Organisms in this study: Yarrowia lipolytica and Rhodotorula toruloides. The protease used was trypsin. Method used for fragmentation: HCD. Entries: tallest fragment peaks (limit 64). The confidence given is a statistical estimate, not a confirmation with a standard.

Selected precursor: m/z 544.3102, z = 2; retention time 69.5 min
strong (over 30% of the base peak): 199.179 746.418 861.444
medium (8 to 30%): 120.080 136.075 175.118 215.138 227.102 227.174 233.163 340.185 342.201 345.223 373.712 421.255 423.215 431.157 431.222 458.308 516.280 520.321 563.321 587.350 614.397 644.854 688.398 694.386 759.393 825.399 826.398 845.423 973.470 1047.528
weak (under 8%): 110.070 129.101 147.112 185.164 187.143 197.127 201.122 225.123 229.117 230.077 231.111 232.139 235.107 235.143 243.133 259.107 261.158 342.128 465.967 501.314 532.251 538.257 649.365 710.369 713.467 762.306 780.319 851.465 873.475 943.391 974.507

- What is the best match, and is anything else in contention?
  LIDPEVFVR (0.99)

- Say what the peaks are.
  imm(F) at 120.080; y1 at 175.118; a2 at 199.179; int(ID-CO) at 201.122; int(PE) at 227.102; b2 at 227.174; int(ID) at 229.117; int(DPE) at 342.128; b3 at 342.201; y6^2+ at 373.712; y3 at 421.255; y7^2+ at 431.222; y4 at 520.321; y5 at 649.365; y6 at 746.418; y7 at 861.444

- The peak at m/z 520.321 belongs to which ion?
  The ion at m/z 520.321 is y4, corresponding to the last 4 residues (VFVR), charge 1+.

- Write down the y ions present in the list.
  y1, y3, y4, y5, y6 and y7.